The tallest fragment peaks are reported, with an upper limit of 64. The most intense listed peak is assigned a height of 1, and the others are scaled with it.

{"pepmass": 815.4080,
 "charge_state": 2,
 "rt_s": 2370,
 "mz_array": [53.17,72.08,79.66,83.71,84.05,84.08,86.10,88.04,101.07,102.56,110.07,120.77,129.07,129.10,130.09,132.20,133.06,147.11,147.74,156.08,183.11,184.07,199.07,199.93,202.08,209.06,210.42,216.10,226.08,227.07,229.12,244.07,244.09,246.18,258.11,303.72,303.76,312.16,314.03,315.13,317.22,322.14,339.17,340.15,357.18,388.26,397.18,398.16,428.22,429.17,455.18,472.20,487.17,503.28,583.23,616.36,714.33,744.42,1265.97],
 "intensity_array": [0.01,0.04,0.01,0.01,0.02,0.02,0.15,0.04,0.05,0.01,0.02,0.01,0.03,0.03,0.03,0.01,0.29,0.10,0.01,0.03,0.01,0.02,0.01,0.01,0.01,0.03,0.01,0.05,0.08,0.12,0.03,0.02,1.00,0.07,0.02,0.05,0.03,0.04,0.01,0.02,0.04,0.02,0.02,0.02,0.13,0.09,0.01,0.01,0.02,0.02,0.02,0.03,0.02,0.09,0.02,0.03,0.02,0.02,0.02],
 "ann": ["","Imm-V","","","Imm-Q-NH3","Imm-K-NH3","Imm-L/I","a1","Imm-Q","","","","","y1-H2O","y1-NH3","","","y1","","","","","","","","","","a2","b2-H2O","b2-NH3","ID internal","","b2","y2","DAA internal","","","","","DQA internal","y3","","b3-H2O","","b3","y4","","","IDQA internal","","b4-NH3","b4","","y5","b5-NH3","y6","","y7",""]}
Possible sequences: {"DQIDQANTQIDAAVK": 0.99}
Modified residues: none
Calculated mass: 1628.8006 Da
Matched intensity: 74%
Bond coverage: 10 of 14
Protein match: Exopolysaccharide export protein/domain GumC/Wzc1 (GumC) (R53137_KAKDMLNK_00104, A0ABN9YNG7)
Protein positions: 2809-2823
Species: Fructobacillus tropaeoli
Order not shown by the fragments: D1-Q2, Q5-T8

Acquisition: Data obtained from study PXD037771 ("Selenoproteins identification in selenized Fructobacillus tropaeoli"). organism=Fructobacillus tropaeoli. Experimental condition: strain: CRL 2034; material: cell-free extract; medium: MRSf; time: 24 h growth; extract: size-exclusion chromatography selenium peak fraction, trypsin digest. The protein sample was treated with trypsin for digestion. Measured on Q Exactive HF (HCD).